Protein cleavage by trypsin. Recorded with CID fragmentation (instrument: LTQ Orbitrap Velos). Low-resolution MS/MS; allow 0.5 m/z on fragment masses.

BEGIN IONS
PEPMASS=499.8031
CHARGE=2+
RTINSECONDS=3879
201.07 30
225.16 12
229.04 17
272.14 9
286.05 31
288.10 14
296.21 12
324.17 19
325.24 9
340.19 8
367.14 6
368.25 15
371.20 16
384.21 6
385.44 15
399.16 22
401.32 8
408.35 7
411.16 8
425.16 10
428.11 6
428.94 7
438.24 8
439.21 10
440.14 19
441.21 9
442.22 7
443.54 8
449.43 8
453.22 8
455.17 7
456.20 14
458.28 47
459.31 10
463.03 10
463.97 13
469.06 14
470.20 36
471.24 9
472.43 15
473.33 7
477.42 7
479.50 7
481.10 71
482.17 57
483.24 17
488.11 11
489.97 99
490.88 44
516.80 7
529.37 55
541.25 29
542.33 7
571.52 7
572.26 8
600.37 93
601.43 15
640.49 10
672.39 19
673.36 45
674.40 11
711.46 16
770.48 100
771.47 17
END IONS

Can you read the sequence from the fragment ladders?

Precursor neutral mass is 997.592 Da (m/z 499.8031, charge state 2+).

y ladder, read from the C-terminal end, beginning with water plus a proton (19.018):
y2 288.10: +269.08 = a mass that would fit L/I + R
y3 401.32: +113.22 = L/I
y4 458.28: +56.96 = G
y5 529.37: +71.09 = A
y6 600.37: +71.00 = A
y8 770.48: +170.11 = a mass that would fit A + V, or G + L/I
Difference between MH+ and the last y ion: 228.12 = a mass that would fit D + L/I, or E + V, or M + P, or N + N

b ions, from the N-terminus, starting at a proton (1.007):
b2 229.04: +228.03 = a mass that would fit D + L/I, or E + V, or M + P, or N + N
b3 286.05: +57.01 = G
b4 399.16: +113.11 = L/I
b5 470.20: +71.04 = A
b6 541.25: +71.05 = A
b8 711.46: +170.21 = a mass that would fit A + V, or G + L/I
Step from the final b ion to the whole peptide (MH+ - H2O): 269.13 = a mass that would fit L/I + R

Combined: (228.03 Da)GLAAGL(269.08 Da). These steps give only the mass of each gap. Read L as L or I.

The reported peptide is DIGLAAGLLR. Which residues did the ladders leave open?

228.03 = DI (calculated 228.111)
269.08 = LR (calculated 269.185)
The whole peptide comes to 997.592 Da, against 997.592 measured.

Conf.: 0.99
Fragment annotation: [(288.10, "y2+ +LR"), (401.32, "y3+ +L"), (458.28, "y4+ +G"), (529.37, "y5+ +A"), (600.37, "y6+ +A"), (770.48, "y8+ +GL"), (229.04, "b2+ +DI"), (286.05, "b3+ +G"), (399.16, "b4+ +L"), (470.20, "b5+ +A"), (541.25, "b6+ +A"), (711.46, "b8+ +GL"), (384.21, "y3-NH3+"), (453.22, "b5-NH3+"), (201.07, "a2+"), (371.20, "a4+"), (459.31, "y4+ isotope"), (471.24, "b5+ isotope"), (542.33, "b6+ isotope"), (601.43, "y6+ isotope"), (771.47, "y8+ isotope")]